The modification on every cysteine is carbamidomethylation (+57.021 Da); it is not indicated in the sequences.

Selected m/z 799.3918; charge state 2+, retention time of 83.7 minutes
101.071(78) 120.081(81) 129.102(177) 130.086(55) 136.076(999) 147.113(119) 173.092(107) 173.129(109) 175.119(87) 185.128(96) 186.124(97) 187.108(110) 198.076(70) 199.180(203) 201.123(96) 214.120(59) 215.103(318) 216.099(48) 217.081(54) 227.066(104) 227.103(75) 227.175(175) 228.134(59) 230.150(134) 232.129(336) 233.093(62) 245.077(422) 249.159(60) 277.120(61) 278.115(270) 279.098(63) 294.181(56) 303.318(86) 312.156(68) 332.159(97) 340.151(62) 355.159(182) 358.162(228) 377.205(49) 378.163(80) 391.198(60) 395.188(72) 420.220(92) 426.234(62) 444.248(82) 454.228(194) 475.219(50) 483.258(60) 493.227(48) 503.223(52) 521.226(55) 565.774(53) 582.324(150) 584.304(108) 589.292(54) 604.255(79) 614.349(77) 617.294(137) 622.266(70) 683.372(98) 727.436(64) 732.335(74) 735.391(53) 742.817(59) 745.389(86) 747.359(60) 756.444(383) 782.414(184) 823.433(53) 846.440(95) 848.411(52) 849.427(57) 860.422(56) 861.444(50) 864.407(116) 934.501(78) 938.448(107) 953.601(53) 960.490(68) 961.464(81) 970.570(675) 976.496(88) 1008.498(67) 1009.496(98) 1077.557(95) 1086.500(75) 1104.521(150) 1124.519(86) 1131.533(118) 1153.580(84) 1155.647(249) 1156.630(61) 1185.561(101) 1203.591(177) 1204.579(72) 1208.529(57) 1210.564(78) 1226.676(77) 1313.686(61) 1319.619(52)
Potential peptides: {"EDLYTKPEQVYNV": 0.99}
Modified residues: none
Precursor error: +1.2 ppm
Bond coverage: 8 of 12
Neutral mass: 1596.769 Da
Assignments: 232.13 y2 | 395.19 y3 | 848.41 y7 | 976.50 y8 | 1077.56 y9 | 245.08 b2 | 358.16 b3 | 521.23 b4 | 622.27 b5 | 1104.52 b9 | 1203.59 b10 | 214.12 y2-H2O | 215.10 y2-NH3 | 378.16 y3-NH3 | 227.07 b2-H2O | 340.15 b3-H2O | 503.22 b4-H2O | 604.26 b5-H2O | 1086.50 b9-H2O | 1185.56 b10-H2O | 732.34 b12-NH3++ | 217.08 a2 | 493.23 a4 | 355.16 int. PEQ | 391.20 int. QVY | 454.23 int. PEQV | 483.26 int. KPEQ | 617.29 int. PEQVY | 101.07 imm. Q | 136.08 imm. Y

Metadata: Peptides were generated by digestion with trypsin. Peptides were fragmented with HCD.